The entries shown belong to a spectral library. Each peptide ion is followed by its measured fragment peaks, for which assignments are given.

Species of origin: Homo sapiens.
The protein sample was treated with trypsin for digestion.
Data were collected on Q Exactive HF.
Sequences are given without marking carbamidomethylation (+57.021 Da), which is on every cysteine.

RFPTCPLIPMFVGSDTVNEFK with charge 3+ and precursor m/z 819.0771
- 147.113/16 <y(1)>
- 153.102/29
- 169.134/24
- 175.119/16
- 183.150/20 <int(PL-CO)>
- 197.128/27
- 201.105/30 <int(PM-CO)>
- 201.123/6 <int(TV)>
- 211.144/12 <int(PL)>
- 219.150/18
- 229.100/43 <int(PM)>
- 233.128/37
- 245.131/14
- 261.123/17
- 294.182/15 <y(2)>
- 344.199/13
- 376.168/32 <int(PMF)>
- 380.184/12 <b(6)²⁺>
- 444.279/18
- 537.266/15 <y(4)>
- 571.299/11
- 662.310/56 <b(5)>
- 737.385/20 <y(6)>
- 844.449/26 <a(7)>
- 872.444/71 <b(7)>
- 939.441/17 <y(8)>
- 957.533/82 <a(8)>
- 967.494/6
- 985.529/100 <b(8)>
- 996.459/69 <y(9)>
- 1066.560/10
- 1082.497/15
- 1095.532/28 <y(10)>
- 1130.556/17
- 1213.603/16
- 1242.604/27 <y(11)>
- 1243.586/14
- 1373.623/11
- 1470.698/39 <y(13)>
- 1472.662/12
Conf.: 99%